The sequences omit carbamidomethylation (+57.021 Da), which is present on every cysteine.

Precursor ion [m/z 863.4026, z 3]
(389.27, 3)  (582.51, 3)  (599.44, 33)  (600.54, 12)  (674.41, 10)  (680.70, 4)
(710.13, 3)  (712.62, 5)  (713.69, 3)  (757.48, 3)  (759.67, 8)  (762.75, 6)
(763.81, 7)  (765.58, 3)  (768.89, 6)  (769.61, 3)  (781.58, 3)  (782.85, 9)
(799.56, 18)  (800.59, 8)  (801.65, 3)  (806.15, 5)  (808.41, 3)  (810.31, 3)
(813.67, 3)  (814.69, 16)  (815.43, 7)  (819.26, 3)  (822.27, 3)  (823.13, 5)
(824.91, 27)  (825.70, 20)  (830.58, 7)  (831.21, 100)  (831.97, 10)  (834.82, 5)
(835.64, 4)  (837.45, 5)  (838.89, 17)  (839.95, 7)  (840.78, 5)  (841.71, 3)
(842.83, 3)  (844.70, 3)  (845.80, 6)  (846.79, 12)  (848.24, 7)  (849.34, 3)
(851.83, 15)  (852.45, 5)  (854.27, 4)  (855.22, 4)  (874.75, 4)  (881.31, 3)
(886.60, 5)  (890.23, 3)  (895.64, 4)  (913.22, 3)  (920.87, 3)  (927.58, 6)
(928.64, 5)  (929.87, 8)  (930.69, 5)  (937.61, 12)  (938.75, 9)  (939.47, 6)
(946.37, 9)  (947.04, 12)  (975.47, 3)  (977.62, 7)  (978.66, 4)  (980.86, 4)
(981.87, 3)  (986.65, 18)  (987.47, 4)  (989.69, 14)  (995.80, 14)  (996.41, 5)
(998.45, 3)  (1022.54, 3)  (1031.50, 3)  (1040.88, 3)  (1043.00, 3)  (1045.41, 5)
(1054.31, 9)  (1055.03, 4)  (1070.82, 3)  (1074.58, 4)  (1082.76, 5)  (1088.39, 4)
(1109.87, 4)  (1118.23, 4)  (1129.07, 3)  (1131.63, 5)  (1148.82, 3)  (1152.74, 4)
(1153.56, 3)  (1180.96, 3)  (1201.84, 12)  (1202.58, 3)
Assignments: 389.27 [y3+], 599.44 [y5+], 799.56 [y7+], 927.58 [y8+], 1074.58 [y9+], 1131.63 [y10+], 989.69 [y17++], 1201.84 [y20++], 995.80 [b17++], 782.85 [b14-H3PO4++], 846.79 [b15-H3PO4++], 946.37 [b17-H3PO4++], 986.65 [b17-H2O++], 1054.31 [y18++ or b9-NH3+], 600.54 [y5+ M+1], 800.59 [y7+ M+1]
First choice: SVS[+79.9663]QETETERETGFQSLPLNQK
Reliability: leaning, 65%
Could also be: S[+79.9663]VSQETETERETGFQSLPLNQK (doubtful, 30%)
From protein: Cardiac-enriched FHL2-interacting protein (CEFIP, D3Z1D3) | Residues: 675-696 | Taxon: Mus musculus | Measured neutral mass: 2587.186 Da

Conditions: Taxon: Mus musculus. Experimental condition: material: heart; extract: phosphopeptide enrichment (Fe-IMAC); method: LTQ Orbitrap Velos, CID ion trap MS/MS. The protease used was trypsin. Fragment ions were generated by CID. MS2 resolution: low (0.5 m/z tolerance).